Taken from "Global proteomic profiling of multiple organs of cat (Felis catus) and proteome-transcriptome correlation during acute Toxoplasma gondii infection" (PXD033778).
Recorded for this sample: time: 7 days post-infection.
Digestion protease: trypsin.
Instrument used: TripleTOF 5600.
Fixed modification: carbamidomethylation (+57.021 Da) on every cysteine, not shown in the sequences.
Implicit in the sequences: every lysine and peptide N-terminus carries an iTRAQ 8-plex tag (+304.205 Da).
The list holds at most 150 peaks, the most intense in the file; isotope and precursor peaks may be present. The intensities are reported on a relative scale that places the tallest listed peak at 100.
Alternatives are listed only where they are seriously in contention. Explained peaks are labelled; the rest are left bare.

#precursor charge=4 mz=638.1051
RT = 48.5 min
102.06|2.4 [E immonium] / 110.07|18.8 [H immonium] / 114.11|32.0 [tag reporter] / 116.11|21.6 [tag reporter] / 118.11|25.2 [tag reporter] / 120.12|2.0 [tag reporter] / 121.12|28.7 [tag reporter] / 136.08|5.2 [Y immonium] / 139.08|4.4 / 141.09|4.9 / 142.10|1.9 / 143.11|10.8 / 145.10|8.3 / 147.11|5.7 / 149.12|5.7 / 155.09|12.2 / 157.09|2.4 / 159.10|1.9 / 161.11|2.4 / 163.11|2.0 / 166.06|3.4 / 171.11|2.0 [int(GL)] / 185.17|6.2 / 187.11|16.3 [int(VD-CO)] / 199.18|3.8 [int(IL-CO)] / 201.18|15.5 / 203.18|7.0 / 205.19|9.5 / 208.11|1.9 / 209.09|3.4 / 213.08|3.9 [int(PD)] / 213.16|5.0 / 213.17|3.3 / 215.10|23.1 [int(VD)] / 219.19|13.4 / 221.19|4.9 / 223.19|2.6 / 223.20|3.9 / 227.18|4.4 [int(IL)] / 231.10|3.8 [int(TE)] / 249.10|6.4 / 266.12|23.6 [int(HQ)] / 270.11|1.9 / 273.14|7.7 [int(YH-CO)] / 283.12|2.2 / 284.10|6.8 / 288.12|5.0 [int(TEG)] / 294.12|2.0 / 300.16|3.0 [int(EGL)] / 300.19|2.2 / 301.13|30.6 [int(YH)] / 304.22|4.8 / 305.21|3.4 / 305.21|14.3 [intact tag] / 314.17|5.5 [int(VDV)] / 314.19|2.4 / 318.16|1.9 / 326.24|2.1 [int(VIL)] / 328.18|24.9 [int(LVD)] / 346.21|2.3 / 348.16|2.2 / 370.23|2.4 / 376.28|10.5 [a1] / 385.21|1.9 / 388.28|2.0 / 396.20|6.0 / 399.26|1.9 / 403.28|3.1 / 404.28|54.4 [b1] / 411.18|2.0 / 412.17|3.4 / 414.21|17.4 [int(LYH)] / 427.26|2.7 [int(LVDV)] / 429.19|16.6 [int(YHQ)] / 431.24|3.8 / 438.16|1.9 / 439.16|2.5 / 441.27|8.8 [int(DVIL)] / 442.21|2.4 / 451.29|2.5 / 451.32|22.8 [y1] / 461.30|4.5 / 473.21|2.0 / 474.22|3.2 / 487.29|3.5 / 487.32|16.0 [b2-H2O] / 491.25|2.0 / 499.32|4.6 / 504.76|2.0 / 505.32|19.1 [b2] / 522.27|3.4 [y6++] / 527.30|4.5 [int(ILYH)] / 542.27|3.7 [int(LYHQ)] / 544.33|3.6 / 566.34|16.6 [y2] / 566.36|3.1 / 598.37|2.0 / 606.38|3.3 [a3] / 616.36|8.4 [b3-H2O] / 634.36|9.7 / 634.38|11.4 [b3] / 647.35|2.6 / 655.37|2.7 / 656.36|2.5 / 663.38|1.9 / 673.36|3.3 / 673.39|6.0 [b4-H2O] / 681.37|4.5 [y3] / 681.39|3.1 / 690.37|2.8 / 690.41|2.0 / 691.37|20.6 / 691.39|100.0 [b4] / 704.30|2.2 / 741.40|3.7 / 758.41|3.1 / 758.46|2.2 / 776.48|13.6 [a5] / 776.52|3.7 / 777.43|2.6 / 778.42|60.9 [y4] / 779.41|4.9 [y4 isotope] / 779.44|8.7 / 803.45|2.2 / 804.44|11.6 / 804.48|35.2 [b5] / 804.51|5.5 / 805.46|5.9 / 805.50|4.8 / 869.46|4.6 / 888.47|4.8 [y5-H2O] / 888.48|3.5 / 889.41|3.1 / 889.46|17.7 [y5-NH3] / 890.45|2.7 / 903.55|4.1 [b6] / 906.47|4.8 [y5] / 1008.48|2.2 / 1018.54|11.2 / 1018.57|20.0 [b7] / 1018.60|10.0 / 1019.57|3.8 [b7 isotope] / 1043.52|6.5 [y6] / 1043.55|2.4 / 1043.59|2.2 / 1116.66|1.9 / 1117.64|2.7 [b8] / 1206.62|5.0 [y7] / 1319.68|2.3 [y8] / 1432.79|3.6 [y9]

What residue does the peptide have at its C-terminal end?
Lysine, symbol K.

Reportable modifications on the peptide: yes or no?
Negative.

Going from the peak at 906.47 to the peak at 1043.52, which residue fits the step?
The peaks are 137.05 apart, matching histidine (H) with residue mass 137.06.

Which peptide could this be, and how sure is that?
VTEGLVDVILYHQPDDK
Chance of being right: 99%

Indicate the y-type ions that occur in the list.
y1, y2, y3, y4, y5, y6, y7, y8 and y9.

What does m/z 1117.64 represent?
The ion b8 gives the peak at m/z 1117.64; it corresponds to the first 8 residues (VTEGLVDV), charge 1+.

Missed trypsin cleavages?
None.